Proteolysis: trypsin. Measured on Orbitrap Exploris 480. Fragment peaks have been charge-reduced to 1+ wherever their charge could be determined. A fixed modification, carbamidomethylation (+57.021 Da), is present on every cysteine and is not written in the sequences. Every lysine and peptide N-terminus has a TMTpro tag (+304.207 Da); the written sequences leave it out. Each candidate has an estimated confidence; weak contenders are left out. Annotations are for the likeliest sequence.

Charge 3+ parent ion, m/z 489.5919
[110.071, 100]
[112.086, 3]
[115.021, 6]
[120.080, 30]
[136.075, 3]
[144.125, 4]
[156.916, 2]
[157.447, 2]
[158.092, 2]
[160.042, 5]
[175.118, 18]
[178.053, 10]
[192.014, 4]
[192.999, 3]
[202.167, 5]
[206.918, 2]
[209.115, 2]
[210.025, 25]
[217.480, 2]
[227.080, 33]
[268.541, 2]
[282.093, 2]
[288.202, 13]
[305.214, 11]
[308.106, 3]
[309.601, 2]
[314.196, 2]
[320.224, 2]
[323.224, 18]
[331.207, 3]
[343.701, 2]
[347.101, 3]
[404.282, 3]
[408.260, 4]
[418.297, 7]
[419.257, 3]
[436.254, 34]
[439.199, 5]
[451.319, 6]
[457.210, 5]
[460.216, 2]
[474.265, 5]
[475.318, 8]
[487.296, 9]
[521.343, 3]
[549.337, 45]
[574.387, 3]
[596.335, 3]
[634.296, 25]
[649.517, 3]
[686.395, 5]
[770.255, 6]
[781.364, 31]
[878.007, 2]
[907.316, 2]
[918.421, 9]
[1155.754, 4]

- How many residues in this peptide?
  Residues: 9.

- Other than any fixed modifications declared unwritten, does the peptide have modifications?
  No, none.

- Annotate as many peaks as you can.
  110.07 immonium H, 112.09 immonium R-NH3, 120.08 immonium F, 158.09 y(1)-NH3, 175.12 y(1), 288.20 y(2), 305.21 cleaved tag, 308.11 internal-FC, 343.70 b(3) 2+, 347.10 internal-CGE, 408.26 a(1), 436.25 b(1), 474.27 y(4), 521.34 a(2), 549.34 b(2), 634.30 y(5), 686.40 b(3), 781.36 y(6), 918.42 y(7)

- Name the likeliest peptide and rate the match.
  MLHFCGEIR
Reliability: 0.99
Runners-up: none

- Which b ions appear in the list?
  b1, b2 and b3.

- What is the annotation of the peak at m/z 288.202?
  The m/z 288.202 peak is y(2), meaning the last 2 residues (IR), charge 1+.

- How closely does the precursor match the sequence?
  The deviation from the calculated m/z of 489.5904 is +3.0 ppm.

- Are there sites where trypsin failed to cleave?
  The peptide contains none.